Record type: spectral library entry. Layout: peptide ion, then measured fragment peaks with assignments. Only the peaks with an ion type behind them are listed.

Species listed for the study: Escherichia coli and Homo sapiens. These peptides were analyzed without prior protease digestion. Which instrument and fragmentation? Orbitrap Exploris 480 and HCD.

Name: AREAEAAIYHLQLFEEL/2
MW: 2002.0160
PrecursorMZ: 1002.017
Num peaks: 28
110.071 34 Imm-H
120.081 16 Imm-F
136.076 26 Imm-Y
242.150 12 internal LQ
243.133 7 y2-H2O
277.118 7 internal FE
556.778 43 b10^2
613.321 34 b11^2
677.350 100 b12^2
699.344 13 b7
733.892 61 b13^2
778.400 6 y6
784.433 13 a8
807.427 22 b14^2
812.428 36 b8
871.949 35 b15^2
936.470 28 b16^2
947.494 10 a9
975.491 47 b9
993.011 8 parent-H2O^2
993.513 13 parent-NH3^2
1028.545 11 y8
1084.555 7 a10
1112.551 27 b10
1191.605 7 y9
1197.638 10 a11
1225.636 22 b11
1353.692 9 b12
Assignment confidence: very strong

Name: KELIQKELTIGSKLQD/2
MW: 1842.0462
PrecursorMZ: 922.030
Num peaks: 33
240.134 29 b2-H2O
242.150 27 internal IQ
244.093 17 y2-H2O
258.145 18 b2
262.103 23 y2
371.229 29 b3
484.315 37 b4
503.283 25 y4
612.374 27 b5
647.335 75 y6
734.940 65 b13^2
740.469 33 b6
760.422 26 y7
782.478 43 b14-H2O^2
791.483 100 b14^2
793.463 23 y14^2
855.512 90 b15^2
861.465 37 y8
869.514 19 b7
913.029 43 parent-H2O^2
913.522 78 parent-NH3^2
974.551 23 y9
982.597 38 b8
1083.639 30 b9
1103.596 33 y10
1178.718 20 b10-H2O
1196.728 67 b10
1231.693 38 y11
1340.792 26 b12
1342.726 24 y12-NH3
1359.754 38 y12
1468.879 20 b13
1472.835 24 y13
Assignment confidence: very strong